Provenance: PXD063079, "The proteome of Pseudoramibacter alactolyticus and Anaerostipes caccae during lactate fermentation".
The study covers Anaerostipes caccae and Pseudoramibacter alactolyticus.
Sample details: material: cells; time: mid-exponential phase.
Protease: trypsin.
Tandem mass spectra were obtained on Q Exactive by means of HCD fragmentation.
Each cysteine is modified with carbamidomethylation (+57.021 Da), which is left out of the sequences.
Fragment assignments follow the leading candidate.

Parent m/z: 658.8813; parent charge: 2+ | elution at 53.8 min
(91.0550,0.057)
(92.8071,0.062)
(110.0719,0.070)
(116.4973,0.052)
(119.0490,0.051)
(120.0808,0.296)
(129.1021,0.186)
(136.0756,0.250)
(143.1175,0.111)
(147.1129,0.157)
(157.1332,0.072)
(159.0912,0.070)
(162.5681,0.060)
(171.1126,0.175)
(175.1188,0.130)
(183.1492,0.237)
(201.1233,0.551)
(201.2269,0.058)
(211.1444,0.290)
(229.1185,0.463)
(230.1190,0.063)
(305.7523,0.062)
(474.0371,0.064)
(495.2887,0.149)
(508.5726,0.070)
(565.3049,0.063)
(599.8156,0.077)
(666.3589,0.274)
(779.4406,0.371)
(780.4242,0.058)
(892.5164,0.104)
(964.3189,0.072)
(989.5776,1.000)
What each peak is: immonium Y (136.0756), y1 (175.1188), int(PL-CO) (183.1492), a2 (201.1233), int(PL) (211.1444), b2 (229.1185), y8^2 (495.2887), y4 (565.3049), y5 (666.3589), y6 (779.4406), y7 (892.5164), y8 (989.5776)
Assignment: DIVPLITNLYR, probability 99%
Mods: none | Chemical formula: C61H101N15O17 | Theoretical neutral mass: 1315.7500 Da | Precursor mass error: -1.5 ppm | Bond coverage: 7 of 10 | From protein: S-ribosylhomocysteine lyase (luxS, E6ME56) | Position in protein: 102-112 | Species: Pseudoramibacter alactolyticus | Observed mass: 1315.748 Da | Order not fixed by the main ion series: D1-I2, N8-Y10